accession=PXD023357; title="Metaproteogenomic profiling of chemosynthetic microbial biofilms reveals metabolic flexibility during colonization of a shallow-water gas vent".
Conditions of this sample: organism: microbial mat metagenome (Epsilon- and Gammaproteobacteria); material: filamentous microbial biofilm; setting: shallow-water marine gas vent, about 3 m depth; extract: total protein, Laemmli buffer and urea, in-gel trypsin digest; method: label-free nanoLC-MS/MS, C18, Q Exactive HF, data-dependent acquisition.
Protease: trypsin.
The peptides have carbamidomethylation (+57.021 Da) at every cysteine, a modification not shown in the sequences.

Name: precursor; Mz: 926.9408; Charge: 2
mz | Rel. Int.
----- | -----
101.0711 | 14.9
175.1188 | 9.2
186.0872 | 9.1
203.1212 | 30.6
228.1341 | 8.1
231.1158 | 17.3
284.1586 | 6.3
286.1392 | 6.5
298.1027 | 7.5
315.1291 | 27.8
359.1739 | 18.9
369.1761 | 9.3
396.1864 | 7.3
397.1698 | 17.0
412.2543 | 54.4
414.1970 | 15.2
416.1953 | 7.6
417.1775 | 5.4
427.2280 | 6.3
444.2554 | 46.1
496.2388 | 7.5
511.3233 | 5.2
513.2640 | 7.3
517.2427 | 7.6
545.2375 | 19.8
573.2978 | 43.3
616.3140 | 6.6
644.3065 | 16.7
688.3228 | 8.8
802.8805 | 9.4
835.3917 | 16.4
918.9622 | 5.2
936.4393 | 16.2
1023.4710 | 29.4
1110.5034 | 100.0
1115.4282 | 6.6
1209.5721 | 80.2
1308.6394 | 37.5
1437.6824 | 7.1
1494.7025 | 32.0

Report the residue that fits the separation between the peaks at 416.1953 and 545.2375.
The observed gap, 129.0422, agrees with the residue mass of glutamate (E), 129.0426.

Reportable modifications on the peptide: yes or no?
Modifications to report: none.

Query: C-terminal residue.
The residue is arginine (R).

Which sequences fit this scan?
1) MVQGEVVSSTFDEPATR: 99%

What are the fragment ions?
101.0711 → imm Q
175.1188 → y1
186.0872 → internal-QG
203.1212 → a2
228.1341 → internal-VQ
231.1158 → b2
286.1392 → internal-GEV
315.1291 → internal-QGE
359.1739 → b3
414.1970 → internal-VQGE
416.1953 → b4
427.2280 → y4-NH3
444.2554 → y4
517.2427 → a5
545.2375 → b5
573.2978 → y5
616.3140 → a6
644.3065 → b6
688.3228 → y6
802.8805 → y15-H2O²⁺
835.3917 → y7
936.4393 → y8
1023.4710 → y9
1110.5034 → y10
1209.5721 → y11
1308.6394 → y12
1437.6824 → y13
1494.7025 → y14

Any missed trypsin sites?
No, none.

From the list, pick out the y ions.
y1, y4, y5, y6, y7, y8, y9, y10, y11, y12, y13 and y14.

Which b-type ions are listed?
b2, b3, b4, b5 and b6.

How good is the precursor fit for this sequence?
Theoretical m/z 926.9409; mass error -0.1 ppm.